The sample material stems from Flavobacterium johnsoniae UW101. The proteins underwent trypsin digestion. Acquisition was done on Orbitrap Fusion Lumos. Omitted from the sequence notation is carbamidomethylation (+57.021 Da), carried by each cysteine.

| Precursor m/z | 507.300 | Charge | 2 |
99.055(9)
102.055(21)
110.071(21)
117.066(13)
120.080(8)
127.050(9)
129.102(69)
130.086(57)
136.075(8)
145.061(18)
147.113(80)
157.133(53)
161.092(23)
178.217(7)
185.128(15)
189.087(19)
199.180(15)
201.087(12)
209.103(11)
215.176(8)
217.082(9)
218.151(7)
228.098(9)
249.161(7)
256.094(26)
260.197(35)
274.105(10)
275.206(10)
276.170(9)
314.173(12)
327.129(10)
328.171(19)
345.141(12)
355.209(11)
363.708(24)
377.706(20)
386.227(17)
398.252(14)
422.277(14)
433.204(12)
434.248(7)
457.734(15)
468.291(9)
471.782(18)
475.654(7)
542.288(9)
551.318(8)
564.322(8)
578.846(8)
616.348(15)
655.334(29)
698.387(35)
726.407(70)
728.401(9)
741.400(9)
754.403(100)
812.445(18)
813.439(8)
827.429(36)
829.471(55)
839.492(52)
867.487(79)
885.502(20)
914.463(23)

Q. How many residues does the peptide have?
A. Residues: 9.

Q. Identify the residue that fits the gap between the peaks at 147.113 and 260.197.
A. The distance between the peaks is 113.084, which fits the residue mass of leucine or isoleucine (L/I), 113.084.

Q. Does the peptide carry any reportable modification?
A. No, none to report.

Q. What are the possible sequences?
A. {"ALGRPCVLK": "98%"}

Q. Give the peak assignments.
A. b_7 754.403, y_1 147.113, b_8 867.487, a_7 726.407, y_1-H2O 129.102, y_1-NH3 130.086, y_7 829.471, a_2 157.133, a_8 839.492, y_2 260.197, b_6 655.334, b_7^2+ 377.706, b_6^2+ 328.171, y_7-NH3 812.445, y_8^2+ 471.782, b_2 185.128, y_5 616.348, b_4 398.252, b_8^2+ 434.248
Further peaks fit a co-eluting peptide: TSEFEFKK [z=2] - b_2 189.087, y_2 275.206, y_3 422.277, y_4 551.318, y_5 698.387, y_6 827.429, y_7 914.463